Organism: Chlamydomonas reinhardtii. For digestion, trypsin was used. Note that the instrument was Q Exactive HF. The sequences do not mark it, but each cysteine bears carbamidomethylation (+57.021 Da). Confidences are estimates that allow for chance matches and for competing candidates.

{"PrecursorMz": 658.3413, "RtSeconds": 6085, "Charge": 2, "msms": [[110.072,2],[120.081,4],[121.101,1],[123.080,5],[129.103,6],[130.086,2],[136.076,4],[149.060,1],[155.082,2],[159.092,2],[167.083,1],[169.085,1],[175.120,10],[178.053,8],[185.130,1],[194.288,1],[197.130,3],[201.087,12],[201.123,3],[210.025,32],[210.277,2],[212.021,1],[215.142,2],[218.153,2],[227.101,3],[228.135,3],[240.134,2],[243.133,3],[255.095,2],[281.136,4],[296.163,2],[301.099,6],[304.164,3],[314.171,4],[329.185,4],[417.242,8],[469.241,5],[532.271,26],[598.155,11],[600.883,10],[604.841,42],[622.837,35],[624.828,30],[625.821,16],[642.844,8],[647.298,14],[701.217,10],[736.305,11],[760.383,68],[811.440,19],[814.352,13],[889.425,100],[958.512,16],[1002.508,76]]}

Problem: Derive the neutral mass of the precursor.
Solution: 1314.668 Da, the result of (m/z minus 1.00728) times 2.

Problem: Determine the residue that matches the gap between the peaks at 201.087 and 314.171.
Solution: The two peaks differ by 113.084; this matches leucine or isoleucine (L/I), residue mass 113.084.

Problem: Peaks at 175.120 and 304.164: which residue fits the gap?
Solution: Gap: 129.044 | Match: glutamate (E) | Residue mass: 129.043

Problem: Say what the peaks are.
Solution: 175.120 y1 +R; 304.164 y2 +E; 417.242 y3 +I; 532.271 y4 +D; 647.298 y5 +D; 760.383 y6 +L; 889.425 y7 +E; 1002.508 y8 +L; 201.087 b2 +EA; 314.171 b3 +I; 296.163 b3-H2O; 185.130 AI internal; 243.133 LE internal

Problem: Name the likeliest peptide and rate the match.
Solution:
* EAILELDDIER, 0.99

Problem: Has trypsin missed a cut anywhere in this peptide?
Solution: Zero.